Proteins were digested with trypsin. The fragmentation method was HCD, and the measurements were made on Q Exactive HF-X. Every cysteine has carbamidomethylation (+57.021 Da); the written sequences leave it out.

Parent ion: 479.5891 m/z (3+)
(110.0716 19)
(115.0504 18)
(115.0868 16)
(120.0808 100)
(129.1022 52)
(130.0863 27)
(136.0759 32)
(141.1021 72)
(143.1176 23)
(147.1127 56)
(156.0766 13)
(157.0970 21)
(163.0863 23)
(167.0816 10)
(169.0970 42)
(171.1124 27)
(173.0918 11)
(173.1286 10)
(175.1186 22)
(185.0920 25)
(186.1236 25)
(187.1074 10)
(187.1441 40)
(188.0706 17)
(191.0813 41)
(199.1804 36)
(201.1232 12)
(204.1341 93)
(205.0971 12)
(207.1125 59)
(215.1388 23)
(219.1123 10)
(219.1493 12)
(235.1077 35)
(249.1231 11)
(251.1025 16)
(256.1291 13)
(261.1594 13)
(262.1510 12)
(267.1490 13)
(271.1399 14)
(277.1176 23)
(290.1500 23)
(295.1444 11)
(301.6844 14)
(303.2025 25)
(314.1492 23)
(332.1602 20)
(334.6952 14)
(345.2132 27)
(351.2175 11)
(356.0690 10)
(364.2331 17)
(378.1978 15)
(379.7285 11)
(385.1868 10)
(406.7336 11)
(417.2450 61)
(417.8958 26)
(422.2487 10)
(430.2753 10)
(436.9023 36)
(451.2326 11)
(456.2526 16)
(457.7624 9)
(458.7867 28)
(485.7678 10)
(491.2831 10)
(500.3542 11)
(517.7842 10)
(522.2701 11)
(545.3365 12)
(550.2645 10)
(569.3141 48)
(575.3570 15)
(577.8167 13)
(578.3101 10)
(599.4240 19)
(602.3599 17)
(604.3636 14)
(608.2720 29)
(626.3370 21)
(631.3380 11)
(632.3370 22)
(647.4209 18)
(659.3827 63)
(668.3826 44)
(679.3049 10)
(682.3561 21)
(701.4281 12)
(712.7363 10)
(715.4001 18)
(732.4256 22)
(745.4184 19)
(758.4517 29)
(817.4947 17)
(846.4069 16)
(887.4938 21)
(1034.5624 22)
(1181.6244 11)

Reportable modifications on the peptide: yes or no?
Yes, it bears a diglycine remnant of ubiquitin on K8.

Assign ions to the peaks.
120.0808: Imm-F
129.1022: y1-H2O
130.0863: y1-NH3
141.1021: a2
147.1127: y1
169.0970: b2
186.1236: y2-H2O
187.1074: y2-NH3
204.1341: y2
256.1291: b3
271.1399: internal NVG
303.2025: y3
314.1492: internal PSF-H2O
332.1602: internal PSF
379.7285: y6²⁺
385.1868: b4-H2O
417.2450: y4
456.2526: internal VK(gg)N
517.7842: y8²⁺
522.2701: a5
550.2645: b5
608.2720: internal PSFFE
659.3827: y5
679.3049: b6
758.4517: y6
887.4938: y7
1034.5624: y8
1181.6244: y9

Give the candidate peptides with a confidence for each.
APSFFEVK(gg)NVGK
P(correct): 99%

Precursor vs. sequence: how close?
Computed m/z 479.5893, giving -0.3 ppm error.